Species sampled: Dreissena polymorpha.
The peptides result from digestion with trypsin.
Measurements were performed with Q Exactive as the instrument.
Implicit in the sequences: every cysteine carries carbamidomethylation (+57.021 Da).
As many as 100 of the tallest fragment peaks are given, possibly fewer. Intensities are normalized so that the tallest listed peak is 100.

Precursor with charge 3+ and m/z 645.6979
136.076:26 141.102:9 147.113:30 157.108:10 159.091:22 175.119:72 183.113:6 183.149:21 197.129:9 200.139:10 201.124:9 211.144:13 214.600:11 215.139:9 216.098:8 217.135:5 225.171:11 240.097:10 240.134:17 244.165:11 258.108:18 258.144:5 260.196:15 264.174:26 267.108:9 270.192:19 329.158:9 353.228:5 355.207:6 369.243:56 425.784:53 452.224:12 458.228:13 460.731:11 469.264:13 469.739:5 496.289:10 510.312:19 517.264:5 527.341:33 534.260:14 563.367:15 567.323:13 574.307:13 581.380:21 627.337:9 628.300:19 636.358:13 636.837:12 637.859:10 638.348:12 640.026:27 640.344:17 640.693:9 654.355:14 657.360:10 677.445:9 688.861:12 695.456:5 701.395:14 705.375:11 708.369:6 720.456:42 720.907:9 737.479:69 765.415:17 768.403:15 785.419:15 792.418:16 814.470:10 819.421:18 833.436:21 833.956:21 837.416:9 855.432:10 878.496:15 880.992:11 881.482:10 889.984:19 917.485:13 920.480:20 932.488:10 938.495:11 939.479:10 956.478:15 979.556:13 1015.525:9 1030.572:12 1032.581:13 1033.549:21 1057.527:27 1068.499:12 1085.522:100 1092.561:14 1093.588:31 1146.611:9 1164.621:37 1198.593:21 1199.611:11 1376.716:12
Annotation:
175.12	y1 +R
527.34	y4 +PVR
264.17	y4^2
737.48	y6 +PL
369.24	y6^2
425.78	y7^2 +I
889.98	y16^2
270.19	b2 +RI
496.29	b4 +PE
567.32	b5 +A
654.36	b6 +S
768.40	b7 +N
855.43	b8 +S
956.48	b9 +T
1085.52	b10 +E
880.99	b16^2
157.11	y1-H2O
510.31	y4-NH3
720.46	y6-NH3
881.48	y16-NH3^2
240.13	b4-NH3^2
837.42	b8-H2O
469.74	b9-H2O^2
1068.50	b10-NH3
534.26	b10-H2O^2
1057.53	a10
640.03	precursor-NH3^3
183.15	internal-IP-CO
197.13	internal-PV
211.14	internal-IP
353.23	internal-PVR
563.37	internal-PLPVR
Best hit: RIPEASNSTEIPLPVRR
Estimated probability: 0.99
Competing matches: none in contention
Chemical formula: C83H143N27O26
Monoisotopic mass: 1934.0698 Da
Precursor error: +1.1 ppm
Share of listed intensity explained: 47%
Bonds covered: 12 of 16
From protein: E3 ubiquitin-protein ligase CBL (DPMN_194357, A0A9D3Y5V2)
Taxon: Dreissena polymorpha